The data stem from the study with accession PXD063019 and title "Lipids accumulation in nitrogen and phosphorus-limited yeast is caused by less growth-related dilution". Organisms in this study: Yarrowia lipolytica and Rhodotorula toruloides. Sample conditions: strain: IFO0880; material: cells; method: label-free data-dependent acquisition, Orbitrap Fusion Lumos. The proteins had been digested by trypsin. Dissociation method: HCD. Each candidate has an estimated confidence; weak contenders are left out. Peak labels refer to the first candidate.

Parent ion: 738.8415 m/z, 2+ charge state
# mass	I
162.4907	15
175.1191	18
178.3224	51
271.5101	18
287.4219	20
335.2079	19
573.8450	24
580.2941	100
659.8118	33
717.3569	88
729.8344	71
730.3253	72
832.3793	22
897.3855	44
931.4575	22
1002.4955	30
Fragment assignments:
- y1, 175.1191
- y6, 580.2941
- y13^2, 659.8118
- y7, 717.3569
- precursor-H2O^2, 729.8344
- precursor-NH3^2, 730.3253
- y8, 832.3793
- b9, 897.3855
- y9, 931.4575
- y10, 1002.4955
Putative peptide: GTAMNAVDHPHGGGR
Est. probability: 0.99
Modifications: none
Monoisotopic mass: 1475.6688 Da
Error: -0.2 ppm
Matched intensity: 77%
Cleavages seen: 7 of 14
Source protein: Large ribosomal subunit protein uL2m (FGENESH: predicted gene_8.105, A0A0K3CFA8)
Residues: 343-357
Organism: Rhodotorula toruloides
Observed mass: 1475.668 Da
Stretches of unproven order: G1-T2, A3-N5, P10-G14